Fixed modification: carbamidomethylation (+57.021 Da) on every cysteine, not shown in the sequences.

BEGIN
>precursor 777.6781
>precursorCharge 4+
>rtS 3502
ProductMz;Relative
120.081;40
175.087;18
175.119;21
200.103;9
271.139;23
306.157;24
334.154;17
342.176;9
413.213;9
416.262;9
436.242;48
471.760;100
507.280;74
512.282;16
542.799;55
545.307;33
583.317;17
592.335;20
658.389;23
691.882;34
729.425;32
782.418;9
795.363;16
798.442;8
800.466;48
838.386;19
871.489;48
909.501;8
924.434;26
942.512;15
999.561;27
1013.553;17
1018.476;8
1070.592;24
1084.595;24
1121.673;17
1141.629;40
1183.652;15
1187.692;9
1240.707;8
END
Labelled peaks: 175.119 [y1], 271.139 [internal AAQ], 342.176 [internal AAQA], 416.262 [y3], 545.307 [y4], 658.389 [y5], 691.882 [y14²⁺], 729.425 [y6], 800.466 [y7], 871.489 [y8], 999.561 [y9], 1070.592 [y10], 1141.629 [y11], 1240.707 [y12]
Call: (ac)-AGHPVVAAQAAAVQAAAAQAAVAAQAAALEQLR
Posterior probability: 0.90
Share of listed intensity explained: 37%; Bonds covered: 12 of 32; Organism: Homo sapiens; Observed mass: 3106.683 Da

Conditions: Organism(s): Homo sapiens. Fragmentation mode: HCD.